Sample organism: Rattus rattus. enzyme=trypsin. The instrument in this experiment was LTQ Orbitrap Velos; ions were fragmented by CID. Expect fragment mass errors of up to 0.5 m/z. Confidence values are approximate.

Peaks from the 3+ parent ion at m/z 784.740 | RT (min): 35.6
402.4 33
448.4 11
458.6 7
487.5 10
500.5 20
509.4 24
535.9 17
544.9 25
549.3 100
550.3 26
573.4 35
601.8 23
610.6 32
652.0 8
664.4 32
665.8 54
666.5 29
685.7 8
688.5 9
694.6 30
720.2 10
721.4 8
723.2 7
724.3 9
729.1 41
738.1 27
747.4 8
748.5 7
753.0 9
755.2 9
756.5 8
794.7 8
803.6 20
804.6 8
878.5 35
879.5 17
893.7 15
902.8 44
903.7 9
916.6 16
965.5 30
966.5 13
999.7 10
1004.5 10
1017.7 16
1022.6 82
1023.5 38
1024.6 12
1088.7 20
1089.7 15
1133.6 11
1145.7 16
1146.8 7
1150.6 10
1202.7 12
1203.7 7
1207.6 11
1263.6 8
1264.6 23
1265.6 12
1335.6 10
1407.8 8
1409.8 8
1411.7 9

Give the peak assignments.
448.4 (y4), 549.3 (y5 +T), 664.4 (y6 +D), 878.5 (y8 +LT), 965.5 (y9 +S), 1022.6 (y10 +G), 1150.6 (y11 +Q), 1207.6 (y12 +G), 1264.6 (y13 +G), 1335.6 (y14 +A), 688.5 (b3 +[+304.2054]-RVQ), 803.6 (b4 +D), 402.4 (b4²⁺), 916.6 (b5 +L), 1017.7 (b6 +T), 509.4 (b6²⁺), 1088.7 (b7 +A), 544.9 (b7²⁺), 1145.7 (b8 +G), 573.4 (b8²⁺), 1202.7 (b9 +G), 665.8 (b10²⁺ +Q), 694.6 (b11²⁺ +G), 738.1 (b12²⁺ +S), 794.7 (b13²⁺ +L), 902.8 (b15²⁺ +TD), 747.4 (y7-H2O), 1004.5 (y10-H2O), 1133.6 (y11-NH3), 999.7 (b6-H2O), 729.1 (b12-H2O²⁺), 893.7 (b15-H2O²⁺), 550.3 (y5 13C), 804.6 (b4 13C), 879.5 (y8 13C), 966.5 (y9 13C), 1023.5 (y10 13C), 1146.8 (b8 13C), 1203.7 (b9 13C), 1265.6 (y13 13C)

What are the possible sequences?
[+304.2054]-RVQDLTAGGQGSLTDTGSER (prob. 0.99)

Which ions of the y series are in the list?
y4, y5, y6, y8, y9, y10, y11, y12, y13 and y14.

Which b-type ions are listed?
b3, b4, b5, b6, b7, b8, b9, b10, b11, b12, b13 and b15.